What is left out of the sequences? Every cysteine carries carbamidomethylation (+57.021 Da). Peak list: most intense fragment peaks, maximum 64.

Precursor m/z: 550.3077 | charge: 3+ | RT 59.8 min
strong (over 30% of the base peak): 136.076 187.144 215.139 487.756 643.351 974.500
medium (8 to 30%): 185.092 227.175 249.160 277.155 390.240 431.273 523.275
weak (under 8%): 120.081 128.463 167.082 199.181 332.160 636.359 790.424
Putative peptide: TLYLLAPSFPDKQR
Conf.: 0.99
Mods: none; Elemental formula: C77H121N19O21; Calculated mass: 1647.8984 Da; Error: +1.7 ppm; Share of listed intensity explained: 99%; Bond coverage: 7 of 13; Taxon: Homo sapiens; Residues the ladder does not order: T1-L2, P7-S8, P10-D11, K12-R14
Fragment assignments: F immonium = 120.081, Y immonium = 136.076, internal PS-H2O = 167.082, internal PS = 185.092, a2 = 187.144, internal LL-CO = 199.181, b2 = 215.139, internal LL = 227.175, internal LY-CO = 249.160, internal LY = 277.155, internal PSF = 332.160, internal LYL = 390.240, y3 = 431.273, y8++ = 487.756, y9++ = 523.275, y11++ = 636.359, y5 = 643.351, y6 = 790.424, y8 = 974.500

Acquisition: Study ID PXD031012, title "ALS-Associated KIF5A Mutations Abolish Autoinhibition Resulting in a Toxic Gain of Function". Biological source: Homo sapiens. Anti-V5 immunoprecipitation from transfected SK-N-AS lysates, soft elution, short SDS-PAGE, in-gel trypsin digestion; nanoAcquity C18 nanoLC, 90 min gradient, Q Exactive positive ESI, top-10 DDA with HCD. Experimental condition: strain: SK-N-AS; material: cell lysate; treatment: anti-V5 immunoprecipitation; time: 24 h after transfection; extract: V5 immunoprecipitate eluate; method: nanoLC C18, positive mode, DDA, Q Exactive. The enzyme used for digestion was trypsin.